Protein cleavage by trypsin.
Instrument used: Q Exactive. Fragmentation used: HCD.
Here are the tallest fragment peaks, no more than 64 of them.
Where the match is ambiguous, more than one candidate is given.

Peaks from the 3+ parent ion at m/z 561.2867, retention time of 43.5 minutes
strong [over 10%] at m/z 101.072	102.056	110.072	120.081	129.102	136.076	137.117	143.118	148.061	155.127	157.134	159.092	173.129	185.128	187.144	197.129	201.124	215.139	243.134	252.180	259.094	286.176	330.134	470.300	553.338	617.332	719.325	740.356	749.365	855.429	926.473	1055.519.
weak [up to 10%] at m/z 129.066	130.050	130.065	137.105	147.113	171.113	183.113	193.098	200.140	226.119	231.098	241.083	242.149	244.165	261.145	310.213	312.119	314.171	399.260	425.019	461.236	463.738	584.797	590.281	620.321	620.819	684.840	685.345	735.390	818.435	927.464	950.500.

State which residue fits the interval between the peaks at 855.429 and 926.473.
Here the gap is 71.044, a match for alanine (A) with its residue mass of 71.037.

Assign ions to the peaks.
461.24: y3
590.28: y4
719.33: y5
855.43: y6
926.47: y7
463.74: y7(2+)
1055.52: y8
584.80: y9(2+)
620.32: y10(2+)
185.13: b2
314.17: b3
684.84: b12(2+)
749.37: b13(2+)
740.36: b13-18(2+)
157.13: a2
286.18: a3
102.06: immonium E
120.08: immonium F

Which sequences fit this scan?
1. ALEEALEAK[+8.0142]EEFER[+10.0083], 99%